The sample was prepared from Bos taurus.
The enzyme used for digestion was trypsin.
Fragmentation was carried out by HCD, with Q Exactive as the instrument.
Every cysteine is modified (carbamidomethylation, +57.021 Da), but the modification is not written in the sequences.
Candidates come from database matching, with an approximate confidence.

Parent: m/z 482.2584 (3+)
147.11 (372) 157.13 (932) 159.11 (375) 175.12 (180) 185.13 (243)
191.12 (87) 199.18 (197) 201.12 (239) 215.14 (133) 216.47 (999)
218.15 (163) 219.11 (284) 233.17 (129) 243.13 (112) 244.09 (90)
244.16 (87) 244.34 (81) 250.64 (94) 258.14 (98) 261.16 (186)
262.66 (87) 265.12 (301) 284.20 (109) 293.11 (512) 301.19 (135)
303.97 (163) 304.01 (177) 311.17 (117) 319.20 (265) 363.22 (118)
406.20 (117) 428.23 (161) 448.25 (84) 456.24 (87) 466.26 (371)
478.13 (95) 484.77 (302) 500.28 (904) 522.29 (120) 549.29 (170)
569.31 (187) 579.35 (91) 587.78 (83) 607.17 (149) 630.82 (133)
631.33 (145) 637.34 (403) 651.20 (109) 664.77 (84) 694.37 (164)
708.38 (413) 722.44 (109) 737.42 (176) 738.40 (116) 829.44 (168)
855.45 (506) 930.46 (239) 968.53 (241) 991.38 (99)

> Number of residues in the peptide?
It has 12 residues.

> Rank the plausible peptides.
ALYELFAHPVER (0.99)

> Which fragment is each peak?
y1 175.12
y4 500.28
y4^2 250.64
y5 637.34
y6 708.38
y7 855.45
y7^2 428.23
y8 968.53
y8^2 484.77
y9^2 549.29
y10^2 630.82
b2 185.13
a2 157.13
LYE internal 406.20
y10^2 M+1 631.33

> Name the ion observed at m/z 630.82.
The ion observed at m/z 630.82 is y10^2. It represents the last 10 residues (YELFAHPVER), charge 2+.

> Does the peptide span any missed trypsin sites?
Zero missed sites.

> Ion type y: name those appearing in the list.
y1, y4, y5, y6, y7, y8, y9 and y10.